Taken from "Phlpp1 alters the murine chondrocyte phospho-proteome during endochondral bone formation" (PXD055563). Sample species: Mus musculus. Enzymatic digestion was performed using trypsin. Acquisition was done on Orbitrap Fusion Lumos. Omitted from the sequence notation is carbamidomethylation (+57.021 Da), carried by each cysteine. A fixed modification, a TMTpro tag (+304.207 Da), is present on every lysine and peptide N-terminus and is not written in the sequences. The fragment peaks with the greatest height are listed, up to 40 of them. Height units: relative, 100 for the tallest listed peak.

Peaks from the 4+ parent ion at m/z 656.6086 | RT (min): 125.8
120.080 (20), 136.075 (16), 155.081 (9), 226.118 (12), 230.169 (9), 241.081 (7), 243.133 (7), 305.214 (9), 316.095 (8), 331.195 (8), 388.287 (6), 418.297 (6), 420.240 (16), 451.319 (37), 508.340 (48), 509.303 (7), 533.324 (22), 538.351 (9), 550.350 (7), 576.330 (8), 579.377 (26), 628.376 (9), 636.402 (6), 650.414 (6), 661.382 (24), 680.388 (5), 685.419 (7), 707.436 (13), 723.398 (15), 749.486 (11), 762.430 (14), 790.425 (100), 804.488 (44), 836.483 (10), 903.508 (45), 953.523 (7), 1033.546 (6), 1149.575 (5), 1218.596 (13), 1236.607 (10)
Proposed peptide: DLQEIMDSLVLEEPGAAGK
ID confidence: very strong, 99%
Calculated monoisotopic mass: 2622.4072 Da
Protein's organism: Mus musculus
Residues the ladder does not order: M6-D7, L9-E13
Peaks accounted for: internal PG (155.081), internal PGA (226.118), internal EI (243.133), cleaved tag (305.214), b1+ (420.240), y1+ (451.319), y2+ (508.340), b2+ (533.324), y3+ (579.377), y4+ (650.414), b3+ (661.382), y5+ (707.436), a4+ (762.430), b4+ (790.425), y6+ (804.488), b5+ (903.508), b7+ (1149.575), b8-H2O+ (1218.596), b8+ (1236.607)